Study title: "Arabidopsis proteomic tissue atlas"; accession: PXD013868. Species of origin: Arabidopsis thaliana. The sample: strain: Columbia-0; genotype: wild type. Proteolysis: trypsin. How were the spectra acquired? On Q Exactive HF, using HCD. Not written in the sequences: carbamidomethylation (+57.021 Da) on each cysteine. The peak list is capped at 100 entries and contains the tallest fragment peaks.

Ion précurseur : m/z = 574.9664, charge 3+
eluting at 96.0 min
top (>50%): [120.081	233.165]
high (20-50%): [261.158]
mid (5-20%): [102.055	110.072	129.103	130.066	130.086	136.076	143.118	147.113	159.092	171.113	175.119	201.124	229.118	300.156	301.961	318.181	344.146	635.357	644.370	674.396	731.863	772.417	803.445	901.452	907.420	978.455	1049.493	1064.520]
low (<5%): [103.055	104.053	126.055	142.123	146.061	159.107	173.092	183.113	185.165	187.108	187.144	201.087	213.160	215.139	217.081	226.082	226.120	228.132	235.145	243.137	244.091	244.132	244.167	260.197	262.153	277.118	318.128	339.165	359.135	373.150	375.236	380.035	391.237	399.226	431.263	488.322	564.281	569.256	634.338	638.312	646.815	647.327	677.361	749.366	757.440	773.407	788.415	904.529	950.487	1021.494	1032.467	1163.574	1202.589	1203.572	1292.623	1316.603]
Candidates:
#1 FLGLEVYEHGFGINK	secure
Modifications: none
Precursor error: -0.2 ppm
Peak identities: 102.055 -> E immonium; 110.072 -> H immonium; 120.081 -> F immonium; 129.103 -> y_1-H2O+; 130.086 -> y_1-NH3+; 136.076 -> Y immonium; 143.118 -> LG-CO internal; 147.113 -> y_1+; 171.113 -> LG internal; 201.124 -> EV-CO internal; 228.132 -> IN internal; 229.118 -> EV internal; 233.165 -> a_2+; 244.132 -> y_2-NH3+; 261.158 -> b_2+; 300.156 -> GLE internal; 318.181 -> b_3+; 399.226 -> GLEV internal; 431.263 -> b_4+; 564.281 -> b_10-H2O++; 635.357 -> y_6+; 638.312 -> y_11-NH3++; 646.815 -> b_11++; 731.863 -> b_13++; 772.417 -> y_7+; 788.415 -> y_14++; 901.452 -> y_8+; 1064.520 -> y_9+; 1163.574 -> y_10+; 1292.623 -> b_11+